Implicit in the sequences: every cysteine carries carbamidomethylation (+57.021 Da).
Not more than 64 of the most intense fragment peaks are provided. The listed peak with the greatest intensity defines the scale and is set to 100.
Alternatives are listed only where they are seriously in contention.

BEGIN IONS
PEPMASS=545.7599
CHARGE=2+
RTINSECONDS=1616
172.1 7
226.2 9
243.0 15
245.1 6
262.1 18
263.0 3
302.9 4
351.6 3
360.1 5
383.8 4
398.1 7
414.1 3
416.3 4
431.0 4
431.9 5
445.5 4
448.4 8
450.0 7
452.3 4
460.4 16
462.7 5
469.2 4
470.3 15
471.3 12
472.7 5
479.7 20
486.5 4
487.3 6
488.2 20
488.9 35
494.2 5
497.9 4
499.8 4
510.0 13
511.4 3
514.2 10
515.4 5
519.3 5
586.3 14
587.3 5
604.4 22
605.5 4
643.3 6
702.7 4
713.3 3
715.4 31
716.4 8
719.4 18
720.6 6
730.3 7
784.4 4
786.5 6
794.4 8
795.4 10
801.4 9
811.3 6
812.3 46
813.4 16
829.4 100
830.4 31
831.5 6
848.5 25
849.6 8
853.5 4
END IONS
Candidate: NGAEDRSVKD
How sure: 99%
Close rivals: none
Modified residues: none | Monoisotopic mass: 1089.5051 Da | Bond coverage: 8 of 9 | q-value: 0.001 | From protein: Heat shock protein 90 homolog (swo1, P41887) | Observed mass: 1089.505 Da | Cleavage: one end was not made by the enzyme
Explained peaks:
* 172.1 = b2
* 226.2 = b3-NH3
* 243.0 = b3
* 262.1 = y2
* 448.4 = y4
* 460.4 = y8²⁺
* 469.2 = b5-H2O
* 487.3 = b5
* 488.9 = y9²⁺
* 586.3 = y5-H2O
* 604.4 = y5
* 605.5 = y5 M+1
* 643.3 = b6
* 713.3 = b7-NH3
* 719.4 = y6
* 720.6 = y6 M+1
* 730.3 = b7
* 811.3 = b8-H2O
* 812.3 = b8-NH3
* 813.4 = b8-NH3 M+1
* 829.4 = b8
* 830.4 = b8 M+1
* 848.5 = y7
* 849.6 = y7 M+1

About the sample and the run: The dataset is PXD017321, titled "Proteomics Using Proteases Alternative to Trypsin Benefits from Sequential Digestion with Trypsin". This one is from Schizosaccharomyces pombe OY26. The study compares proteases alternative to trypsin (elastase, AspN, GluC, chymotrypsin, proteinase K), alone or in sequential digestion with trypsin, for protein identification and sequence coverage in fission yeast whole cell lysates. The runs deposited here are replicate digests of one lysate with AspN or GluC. Sample conditions: strain: oy26; material: whole cell lysate; extract: in-gel digest with GluC. Enzyme used for proteolysis: Glu-C. Spectra were recorded on LTQ Orbitrap Elite using CID fragmentation. Fragment masses are of low resolution, good to about 0.5 m/z.